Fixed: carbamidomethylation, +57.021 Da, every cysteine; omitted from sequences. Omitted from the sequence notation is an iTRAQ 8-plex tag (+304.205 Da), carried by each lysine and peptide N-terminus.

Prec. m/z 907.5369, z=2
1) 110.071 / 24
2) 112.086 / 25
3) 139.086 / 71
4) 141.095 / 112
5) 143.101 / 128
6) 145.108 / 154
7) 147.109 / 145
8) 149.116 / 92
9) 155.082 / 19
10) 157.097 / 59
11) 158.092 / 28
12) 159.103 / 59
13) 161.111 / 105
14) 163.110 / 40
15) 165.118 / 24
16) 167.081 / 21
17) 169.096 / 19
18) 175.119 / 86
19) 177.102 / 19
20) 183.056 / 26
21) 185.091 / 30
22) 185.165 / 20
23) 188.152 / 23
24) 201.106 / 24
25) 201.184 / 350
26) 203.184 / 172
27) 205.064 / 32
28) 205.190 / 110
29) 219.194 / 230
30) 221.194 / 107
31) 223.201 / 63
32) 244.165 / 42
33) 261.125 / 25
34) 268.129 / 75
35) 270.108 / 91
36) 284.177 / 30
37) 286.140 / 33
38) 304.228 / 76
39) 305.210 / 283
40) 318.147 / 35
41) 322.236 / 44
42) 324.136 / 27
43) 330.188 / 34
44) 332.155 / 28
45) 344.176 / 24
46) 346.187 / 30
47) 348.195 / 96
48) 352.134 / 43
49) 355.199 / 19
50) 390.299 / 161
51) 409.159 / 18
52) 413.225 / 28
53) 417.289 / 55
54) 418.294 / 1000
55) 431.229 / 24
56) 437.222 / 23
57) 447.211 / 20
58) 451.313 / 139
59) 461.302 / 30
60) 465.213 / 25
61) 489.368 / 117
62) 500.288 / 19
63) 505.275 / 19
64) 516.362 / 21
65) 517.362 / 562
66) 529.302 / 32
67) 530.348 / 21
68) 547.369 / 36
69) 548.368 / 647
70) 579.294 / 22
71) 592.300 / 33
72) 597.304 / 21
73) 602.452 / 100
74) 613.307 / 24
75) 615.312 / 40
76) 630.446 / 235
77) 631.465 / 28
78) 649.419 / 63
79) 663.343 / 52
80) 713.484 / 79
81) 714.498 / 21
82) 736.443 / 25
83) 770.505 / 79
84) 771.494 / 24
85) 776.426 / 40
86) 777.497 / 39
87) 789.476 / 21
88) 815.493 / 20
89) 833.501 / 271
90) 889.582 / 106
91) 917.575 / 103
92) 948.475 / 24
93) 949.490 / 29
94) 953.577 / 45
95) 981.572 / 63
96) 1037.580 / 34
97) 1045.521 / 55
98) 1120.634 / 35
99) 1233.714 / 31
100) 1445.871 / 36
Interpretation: IVIM[Oxidation]GFPSTPK - almost certain, 99%
PTMs: oxidation on M4 | Elemental formula: C70[13C]14H140N18[15N]2O21S | Precursor mass error: -2.2 ppm | Explained intensity: 53% | Species: Phaeodactylum tricornutum | Neutral mass: 1813.059 Da | Stretches of unproven order: G5-F6
Fragment assignments: 451.31 (y1) | 548.37 (y2) | 649.42 (y3) | 736.44 (y4) | 833.50 (y5) | 1037.58 (y7) | 418.29 (b1) | 517.36 (b2) | 630.45 (b3) | 981.57 (b6) | 815.49 (y5-H2O) | 1233.71 (y9-CH4SO) | 713.48 (b4-CH4SO) | 770.51 (b5-CH4SO) | 917.58 (b6-CH4SO) | 390.30 (a1) | 489.37 (a2) | 602.45 (a3) | 953.58 (a6) | 157.10 (int. PS-CO) | 167.08 (int. PS-H2O) | 185.09 (int. PS) | 205.06 (int. M[Oxidation]G) | 261.13 (int. IM[Oxidation]) | 268.13 (int. PST-H2O) | 286.14 (int. PST) | 318.15 (int. IM[Oxidation]G) | 465.21 (int. IM[Oxidation]GF) | 305.21 (whole tag)

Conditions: The analysed material came from Phaeodactylum tricornutum. Conditions of this sample: material: cells. Digestion was done with trypsin. MS used: LTQ Orbitrap Velos.